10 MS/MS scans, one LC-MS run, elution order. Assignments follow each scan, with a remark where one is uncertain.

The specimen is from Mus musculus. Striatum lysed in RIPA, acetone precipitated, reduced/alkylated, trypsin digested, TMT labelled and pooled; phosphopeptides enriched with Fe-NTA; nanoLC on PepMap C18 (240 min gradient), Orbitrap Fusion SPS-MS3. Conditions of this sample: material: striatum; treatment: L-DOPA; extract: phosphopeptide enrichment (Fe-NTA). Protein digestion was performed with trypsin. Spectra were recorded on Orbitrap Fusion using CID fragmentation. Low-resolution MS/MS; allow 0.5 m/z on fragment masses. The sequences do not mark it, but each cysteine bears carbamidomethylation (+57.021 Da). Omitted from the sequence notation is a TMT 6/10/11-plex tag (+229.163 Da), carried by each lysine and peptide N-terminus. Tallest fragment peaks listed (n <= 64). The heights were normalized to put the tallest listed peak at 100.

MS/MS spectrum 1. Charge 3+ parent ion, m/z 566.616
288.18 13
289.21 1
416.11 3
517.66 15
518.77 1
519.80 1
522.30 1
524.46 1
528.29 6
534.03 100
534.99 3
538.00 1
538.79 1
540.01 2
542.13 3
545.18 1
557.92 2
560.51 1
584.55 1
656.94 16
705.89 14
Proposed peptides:
1. QPS(ph)IASQHHDIR	60%
2. QPSIAS(ph)QHHDIR	30%
The doubt is over which residue is modified.
Peak annotations, assuming the first: y2 at 288.18 | b10++ at 705.89 | b10-H3PO4++ at 656.94 | precursor-H3PO4+++ at 534.03

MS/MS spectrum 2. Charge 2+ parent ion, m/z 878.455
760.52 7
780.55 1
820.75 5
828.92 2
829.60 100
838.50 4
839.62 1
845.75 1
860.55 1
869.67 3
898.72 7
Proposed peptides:
1. IKES(ph)PSEQGSR	55%
2. something else	45%
Peak annotations: y7 at 760.52 | b4-H3PO4 at 898.72 | precursor-H2O++ at 869.67

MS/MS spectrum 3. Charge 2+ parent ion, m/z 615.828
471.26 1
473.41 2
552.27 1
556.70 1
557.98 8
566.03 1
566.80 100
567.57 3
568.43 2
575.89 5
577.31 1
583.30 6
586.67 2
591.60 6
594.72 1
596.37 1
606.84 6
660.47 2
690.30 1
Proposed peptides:
1. S(ph)GSLSGGK	50%
2. SGS(ph)LSGGK	40%
The doubt is over which residue is modified.
Peak annotations, assuming the first: precursor-H3PO4++ at 566.80 | precursor-H2O++ at 606.84

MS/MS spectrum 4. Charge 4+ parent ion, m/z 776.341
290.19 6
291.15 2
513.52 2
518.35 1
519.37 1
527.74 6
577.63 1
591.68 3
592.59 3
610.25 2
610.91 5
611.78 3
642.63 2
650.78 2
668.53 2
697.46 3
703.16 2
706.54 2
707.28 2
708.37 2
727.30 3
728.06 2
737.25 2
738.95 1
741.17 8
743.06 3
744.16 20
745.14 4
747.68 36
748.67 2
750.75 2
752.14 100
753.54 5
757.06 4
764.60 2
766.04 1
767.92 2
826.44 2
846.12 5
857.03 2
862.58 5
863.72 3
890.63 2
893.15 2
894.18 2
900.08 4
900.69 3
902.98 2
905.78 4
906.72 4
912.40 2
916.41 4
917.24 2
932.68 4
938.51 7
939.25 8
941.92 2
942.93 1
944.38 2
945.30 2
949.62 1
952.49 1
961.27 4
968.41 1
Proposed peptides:
1. EGEAAGGDHETESTS(ph)DKETDIDDR	35%
2. EGEAAGGDHETES(ph)TSDKETDIDDR	30%
3. EGEAAGGDHETEST(ph)SDKETDIDDR	15%
4. EGEAAGGDHETESTSDKET(ph)DIDDR	10%
The doubt is over which residue is modified.
Peak annotations, assuming the first: y2 at 290.19 | b6 at 744.16 | b8 at 916.41 | b17+++ at 747.68 | y11-H3PO4++ at 753.54 | b13-H2O++ at 741.17 | b16-H3PO4++ at 893.15 | precursor-H3PO4++++ at 752.14 | b6 isotope at 745.14 | b8 isotope at 917.24

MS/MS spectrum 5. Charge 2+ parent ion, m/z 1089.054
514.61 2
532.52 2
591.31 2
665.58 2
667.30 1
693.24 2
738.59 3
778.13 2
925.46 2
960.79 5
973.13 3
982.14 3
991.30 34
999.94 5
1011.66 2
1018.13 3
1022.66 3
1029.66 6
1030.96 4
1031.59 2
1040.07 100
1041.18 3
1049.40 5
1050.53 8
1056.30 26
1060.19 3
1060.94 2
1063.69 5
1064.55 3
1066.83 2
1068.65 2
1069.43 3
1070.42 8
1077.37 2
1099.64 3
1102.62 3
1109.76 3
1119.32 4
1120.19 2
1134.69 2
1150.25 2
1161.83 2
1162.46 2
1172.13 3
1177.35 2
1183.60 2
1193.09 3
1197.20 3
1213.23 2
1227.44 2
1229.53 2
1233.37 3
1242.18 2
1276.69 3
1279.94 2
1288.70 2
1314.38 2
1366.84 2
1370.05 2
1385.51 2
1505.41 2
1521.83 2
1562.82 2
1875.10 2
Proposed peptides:
1. VIRS(ph)ADVS(ph)PTTEGVK	80%
2. something else	20%
Peak annotations: b7 at 1050.53 | y8-H3PO4 at 1029.66 | b4-H3PO4 at 667.30 | b5-H3PO4 at 738.59 | a7 at 1022.66 | precursor-H3PO4++ at 1040.07

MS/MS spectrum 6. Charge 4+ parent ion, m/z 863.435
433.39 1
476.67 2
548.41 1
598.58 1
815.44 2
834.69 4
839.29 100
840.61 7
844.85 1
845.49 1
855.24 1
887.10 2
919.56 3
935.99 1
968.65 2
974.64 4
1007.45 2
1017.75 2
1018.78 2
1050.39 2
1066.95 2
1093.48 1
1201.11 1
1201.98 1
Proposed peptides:
1. AVS(ph)EVVRPASTPPIMASAIKDEDDEER	75%
2. AVSEVVRPAST(ph)PPIMASAIKDEDDEER	5%
3. something else	20%
The doubt is over which residue is modified.
Peak annotations, assuming the first: y23+++ at 919.56 | precursor-H3PO4++++ at 839.29

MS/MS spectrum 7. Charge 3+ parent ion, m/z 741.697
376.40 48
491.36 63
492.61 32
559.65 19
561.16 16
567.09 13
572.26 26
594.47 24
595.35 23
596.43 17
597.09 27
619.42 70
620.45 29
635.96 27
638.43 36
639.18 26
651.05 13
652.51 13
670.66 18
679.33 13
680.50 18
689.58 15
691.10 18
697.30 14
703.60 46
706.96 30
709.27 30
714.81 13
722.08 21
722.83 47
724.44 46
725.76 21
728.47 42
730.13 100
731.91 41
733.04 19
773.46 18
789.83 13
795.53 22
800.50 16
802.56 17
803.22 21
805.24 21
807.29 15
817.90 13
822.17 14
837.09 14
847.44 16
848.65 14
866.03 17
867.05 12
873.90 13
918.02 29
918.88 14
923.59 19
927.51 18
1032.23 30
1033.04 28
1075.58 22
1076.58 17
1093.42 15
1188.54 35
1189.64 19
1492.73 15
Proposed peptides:
1. ALS(ph)DSYELSTDLQDK	40%
2. ALSDS(ph)YELSTDLQDK	35%
3. ALSDSY(ph)ELSTDLQDK	15%
The doubt is over which residue is modified.
Peak annotations, assuming the first: y1 at 376.40 | y2 at 491.36 | y3 at 619.42 | y5 at 847.44 | y12++ at 822.17 | b7 at 1075.58 | b8 at 1188.54 | b9++ at 638.43 | b12++ at 803.22 | b11-H3PO4++ at 697.30 | b13-H3PO4++ at 817.90 | precursor-H3PO4+++ at 709.27 | y3 isotope at 620.45 | b7 isotope at 1076.58 | b8 isotope at 1189.64

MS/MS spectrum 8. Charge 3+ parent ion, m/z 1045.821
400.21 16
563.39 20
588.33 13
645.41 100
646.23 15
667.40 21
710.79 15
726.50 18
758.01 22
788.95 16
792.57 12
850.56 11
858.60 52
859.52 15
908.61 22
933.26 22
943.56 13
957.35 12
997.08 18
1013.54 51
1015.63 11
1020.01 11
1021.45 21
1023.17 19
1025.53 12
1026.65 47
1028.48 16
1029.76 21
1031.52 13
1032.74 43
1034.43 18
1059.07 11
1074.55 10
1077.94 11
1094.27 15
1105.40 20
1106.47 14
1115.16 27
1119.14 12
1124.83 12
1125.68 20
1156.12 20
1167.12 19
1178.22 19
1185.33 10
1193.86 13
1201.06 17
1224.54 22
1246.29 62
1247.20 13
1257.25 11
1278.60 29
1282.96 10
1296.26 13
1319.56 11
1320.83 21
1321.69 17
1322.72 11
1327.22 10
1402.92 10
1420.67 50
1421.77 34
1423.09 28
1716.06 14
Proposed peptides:
1. AASSVPET(ph)PTAVPAASSSSWDTYYQPR	80%
2. something else	20%
Peak annotations: y3 at 400.21 | y4 at 563.39 | y5 at 726.50 | y15++ at 858.60 | y17++ at 943.56 | y22++ at 1246.29 | b5 at 645.41 | b12 at 1420.67 | b24-H3PO4++ at 1319.56 | b13-H3PO4++ or b12++ at 710.79 | precursor-H3PO4+++ at 1013.54 | b5 isotope at 646.23 | b12 isotope at 1421.77

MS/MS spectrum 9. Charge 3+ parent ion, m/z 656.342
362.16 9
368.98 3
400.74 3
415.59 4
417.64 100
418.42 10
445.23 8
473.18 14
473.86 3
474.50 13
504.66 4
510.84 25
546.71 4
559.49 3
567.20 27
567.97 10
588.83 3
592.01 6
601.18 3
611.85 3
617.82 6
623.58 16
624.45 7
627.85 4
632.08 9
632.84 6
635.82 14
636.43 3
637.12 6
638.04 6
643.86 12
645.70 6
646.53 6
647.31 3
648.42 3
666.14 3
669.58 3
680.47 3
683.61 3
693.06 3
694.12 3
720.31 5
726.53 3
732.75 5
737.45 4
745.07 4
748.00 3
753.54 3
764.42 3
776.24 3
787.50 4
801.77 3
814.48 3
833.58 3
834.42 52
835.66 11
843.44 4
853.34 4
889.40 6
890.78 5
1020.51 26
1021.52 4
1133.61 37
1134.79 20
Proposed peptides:
1. VGSGDMLMLPPS(ph)PK	99%
Monoisotopic mass: 1966.0075 Da; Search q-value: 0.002
Peak annotations: y4 at 737.45 | y5 at 834.42 | y5++ at 417.64 | y6++ at 474.50 | b6 at 776.24 | b7 at 889.40 | b8 at 1020.51 | b8++ at 510.84 | b9 at 1133.61 | b9++ at 567.20 | b7++ or a3 at 445.23 | y2 or b3 at 473.18 | b8 isotope at 1021.52 | b9 isotope at 1134.79

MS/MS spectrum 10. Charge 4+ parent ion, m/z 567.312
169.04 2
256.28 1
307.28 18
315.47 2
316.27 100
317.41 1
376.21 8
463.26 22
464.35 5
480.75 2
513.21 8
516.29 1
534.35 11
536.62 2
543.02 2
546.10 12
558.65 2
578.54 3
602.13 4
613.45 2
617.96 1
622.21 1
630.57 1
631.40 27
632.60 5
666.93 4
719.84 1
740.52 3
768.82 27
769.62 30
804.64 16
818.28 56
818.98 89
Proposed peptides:
1. ILSDVTHS(ph)AVFGVPASK	60%
2. ILSDVT(ph)HSAVFGVPASK	25%
3. ILS(ph)DVTHSAVFGVPASK	15%
The doubt is over which residue is modified.
Peak annotations, assuming the first: y1 at 376.21 | y2 at 463.26 | y3 at 534.35 | y4 at 631.40 | y4++ at 316.27 | y13++ at 804.64 | b10++ at 666.93 | b11++ at 740.52 | b12++ at 768.82 | y4-H2O at 613.45 | y4-H2O++ at 307.28 | b13-H3PO4++ at 769.62 | b13++ or b14-H3PO4++ at 818.28 | y2 isotope at 464.35 | y4 isotope at 632.60